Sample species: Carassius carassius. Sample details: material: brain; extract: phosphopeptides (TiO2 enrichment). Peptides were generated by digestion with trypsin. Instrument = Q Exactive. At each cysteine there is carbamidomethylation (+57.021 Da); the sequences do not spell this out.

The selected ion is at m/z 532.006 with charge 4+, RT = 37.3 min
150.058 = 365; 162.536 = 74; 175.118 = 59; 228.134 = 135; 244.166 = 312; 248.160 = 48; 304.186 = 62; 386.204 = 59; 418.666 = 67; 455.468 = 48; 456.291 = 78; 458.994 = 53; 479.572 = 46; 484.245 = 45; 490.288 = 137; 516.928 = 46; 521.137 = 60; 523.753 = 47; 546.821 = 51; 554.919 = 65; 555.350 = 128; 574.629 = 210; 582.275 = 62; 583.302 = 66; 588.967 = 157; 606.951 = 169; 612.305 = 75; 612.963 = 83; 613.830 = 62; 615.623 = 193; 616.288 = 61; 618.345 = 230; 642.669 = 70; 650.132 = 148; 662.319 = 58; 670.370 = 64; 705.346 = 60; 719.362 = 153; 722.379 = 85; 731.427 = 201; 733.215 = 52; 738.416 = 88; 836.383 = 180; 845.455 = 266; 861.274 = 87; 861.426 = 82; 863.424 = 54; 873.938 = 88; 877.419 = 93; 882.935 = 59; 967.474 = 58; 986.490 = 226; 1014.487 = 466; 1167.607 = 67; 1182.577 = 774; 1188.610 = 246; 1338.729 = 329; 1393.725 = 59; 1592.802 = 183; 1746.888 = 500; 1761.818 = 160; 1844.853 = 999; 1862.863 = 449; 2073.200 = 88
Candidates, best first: {"TNHERPAAHVS[Phospho]PERVTIM": 0.90}
Modifications: phosphorylation on S11
Chemical formula: C86H142N29O30PS
Protein match: Metalloreductase STEAP2-like (LOC113042548, A0A6P6JCR8)
Position in protein: 475-492
Observed mass: 2123.995 Da
Stretches of unproven order: T1-A8, V10-S11, P12-R14
Fragment ions: 150.058 -> y1, 845.455 -> y7, 877.419 -> b8, 1014.487 -> b9, 554.919 -> b14+++, 1761.818 -> b15, 1862.863 -> b16, 616.288 -> y10-NH3++, 1182.577 -> b11-H3PO4, 1844.853 -> b16-H2O, 882.935 -> b16-H3PO4++, 986.490 -> a9